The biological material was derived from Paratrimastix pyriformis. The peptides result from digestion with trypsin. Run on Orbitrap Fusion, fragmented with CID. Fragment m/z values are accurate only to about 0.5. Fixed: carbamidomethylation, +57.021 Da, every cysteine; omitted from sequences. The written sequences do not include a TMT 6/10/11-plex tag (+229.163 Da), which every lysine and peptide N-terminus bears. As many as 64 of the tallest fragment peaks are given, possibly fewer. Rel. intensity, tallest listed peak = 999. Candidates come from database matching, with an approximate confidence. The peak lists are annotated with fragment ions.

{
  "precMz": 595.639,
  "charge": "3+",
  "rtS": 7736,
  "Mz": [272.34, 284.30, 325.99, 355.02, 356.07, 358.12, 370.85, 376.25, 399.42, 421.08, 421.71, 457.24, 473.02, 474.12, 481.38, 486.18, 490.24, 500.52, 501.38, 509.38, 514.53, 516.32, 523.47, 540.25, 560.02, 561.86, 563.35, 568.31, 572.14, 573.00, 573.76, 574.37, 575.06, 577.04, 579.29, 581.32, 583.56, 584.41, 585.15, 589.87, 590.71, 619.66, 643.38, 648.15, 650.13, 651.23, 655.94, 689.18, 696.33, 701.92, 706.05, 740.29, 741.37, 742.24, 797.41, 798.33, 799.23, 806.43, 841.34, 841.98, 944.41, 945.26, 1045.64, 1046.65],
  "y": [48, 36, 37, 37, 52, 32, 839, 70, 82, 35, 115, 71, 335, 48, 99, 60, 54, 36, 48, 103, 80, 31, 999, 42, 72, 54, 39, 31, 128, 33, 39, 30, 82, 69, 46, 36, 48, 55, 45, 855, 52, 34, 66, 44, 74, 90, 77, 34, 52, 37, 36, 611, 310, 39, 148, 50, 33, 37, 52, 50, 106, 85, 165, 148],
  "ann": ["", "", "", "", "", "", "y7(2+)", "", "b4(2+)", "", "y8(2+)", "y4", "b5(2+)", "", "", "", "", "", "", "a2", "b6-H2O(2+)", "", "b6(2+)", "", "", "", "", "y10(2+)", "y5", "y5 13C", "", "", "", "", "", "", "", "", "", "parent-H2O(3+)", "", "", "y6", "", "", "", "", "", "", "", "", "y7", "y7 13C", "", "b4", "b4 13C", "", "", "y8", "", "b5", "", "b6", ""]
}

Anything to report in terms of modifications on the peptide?
The answer is no.

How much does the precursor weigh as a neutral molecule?
1783.895 Da, from (m/z − 1.00728) × 3.

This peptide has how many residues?
Residue count: 13.

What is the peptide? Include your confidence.
  CFIFFTPADANPR - 0.99

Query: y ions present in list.
y4, y5, y6, y7, y8 and y10.